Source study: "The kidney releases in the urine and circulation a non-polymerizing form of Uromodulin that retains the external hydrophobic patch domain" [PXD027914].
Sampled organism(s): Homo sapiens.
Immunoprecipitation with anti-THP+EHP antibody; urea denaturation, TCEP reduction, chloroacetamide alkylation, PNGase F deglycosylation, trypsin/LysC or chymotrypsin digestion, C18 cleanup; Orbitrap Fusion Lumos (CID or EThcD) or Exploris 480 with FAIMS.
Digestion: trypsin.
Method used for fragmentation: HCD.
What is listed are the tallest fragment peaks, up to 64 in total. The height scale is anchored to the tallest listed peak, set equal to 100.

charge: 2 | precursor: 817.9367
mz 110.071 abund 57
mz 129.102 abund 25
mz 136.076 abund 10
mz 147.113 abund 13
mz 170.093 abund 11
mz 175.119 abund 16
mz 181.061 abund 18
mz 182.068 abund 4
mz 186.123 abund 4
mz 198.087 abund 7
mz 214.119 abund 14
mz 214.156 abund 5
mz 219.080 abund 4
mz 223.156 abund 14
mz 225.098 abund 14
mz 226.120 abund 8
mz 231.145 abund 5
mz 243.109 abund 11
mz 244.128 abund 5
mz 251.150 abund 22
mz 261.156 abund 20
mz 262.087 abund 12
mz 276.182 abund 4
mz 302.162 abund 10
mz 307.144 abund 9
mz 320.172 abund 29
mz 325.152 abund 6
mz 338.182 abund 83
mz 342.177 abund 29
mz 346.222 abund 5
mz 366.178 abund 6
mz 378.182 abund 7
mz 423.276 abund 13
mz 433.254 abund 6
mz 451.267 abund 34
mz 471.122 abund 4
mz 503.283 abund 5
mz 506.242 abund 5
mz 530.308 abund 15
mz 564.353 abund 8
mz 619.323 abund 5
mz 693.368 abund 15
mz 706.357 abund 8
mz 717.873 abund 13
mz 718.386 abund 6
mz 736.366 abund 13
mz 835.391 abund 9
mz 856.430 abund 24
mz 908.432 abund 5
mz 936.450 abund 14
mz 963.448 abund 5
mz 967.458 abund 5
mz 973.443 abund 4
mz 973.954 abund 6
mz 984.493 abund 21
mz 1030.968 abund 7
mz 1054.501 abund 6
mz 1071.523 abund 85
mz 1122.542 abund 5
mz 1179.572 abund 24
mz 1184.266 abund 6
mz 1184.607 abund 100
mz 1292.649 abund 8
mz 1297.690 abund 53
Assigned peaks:
110.071: H immonium
136.076: Y immonium
175.119: y1
223.156: internal HL-CO
225.098: internal SH
251.150: internal HL
320.172: b3-H2O
338.182: b3
433.254: b4-H2O
451.267: b4
530.308: y6
564.353: b5
693.368: y7
717.873: y13²⁺
856.430: y8
967.458: y9-NH3
984.493: y9
1054.501: y10-NH3
1071.523: y10
1184.607: y11
1297.690: y12
Candidate: LSHLLSQYYGAGVAR - confident, 99%
Mods: none | Formula: C74H115N21O21 | Calculated mass: 1633.8576 Da | Error: +0.7 ppm | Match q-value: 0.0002 | Protein match: N-acetylmuramoyl-L-alanine amidase (PGLYRP2, Q96PD5) | Location: 296-310 | Observed mass: 1633.859 Da | Peptide ends: one end was not made by the enzyme | Order not shown by the fragments: L1-S2, G10-A14